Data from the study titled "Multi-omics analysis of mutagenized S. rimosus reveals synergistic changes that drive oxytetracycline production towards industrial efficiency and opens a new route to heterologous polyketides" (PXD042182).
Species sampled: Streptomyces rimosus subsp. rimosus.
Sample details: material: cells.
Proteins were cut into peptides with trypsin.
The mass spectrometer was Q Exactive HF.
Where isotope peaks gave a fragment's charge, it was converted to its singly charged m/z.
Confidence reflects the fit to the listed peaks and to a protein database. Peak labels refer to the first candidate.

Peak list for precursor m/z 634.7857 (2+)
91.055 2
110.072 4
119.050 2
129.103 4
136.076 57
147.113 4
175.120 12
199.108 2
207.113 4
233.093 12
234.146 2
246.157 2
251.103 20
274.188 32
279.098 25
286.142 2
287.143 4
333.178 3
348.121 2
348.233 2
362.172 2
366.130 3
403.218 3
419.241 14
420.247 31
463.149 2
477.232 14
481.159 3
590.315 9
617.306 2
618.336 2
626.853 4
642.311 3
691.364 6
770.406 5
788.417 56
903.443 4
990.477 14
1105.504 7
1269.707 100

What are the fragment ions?
147.113 → y1 +K
333.178 → y3 +GE
477.232 → y5 +GS
590.315 → y6 +L
691.364 → y7 +T
788.417 → y8 +P
903.443 → y9 +D
990.477 → y10 +S
1105.504 → y11 +D
279.098 → b2 +YD
366.130 → b3 +S
481.159 → b4 +D
129.103 → y1-H2O
770.406 → y8-H2O
348.121 → b3-H2O
463.149 → b4-H2O
251.103 → a2
199.108 → int. PT
136.076 → Imm-Y

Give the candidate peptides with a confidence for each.
YDSDPTLGSGEK
Probability: 0.99
Other possibilities: none close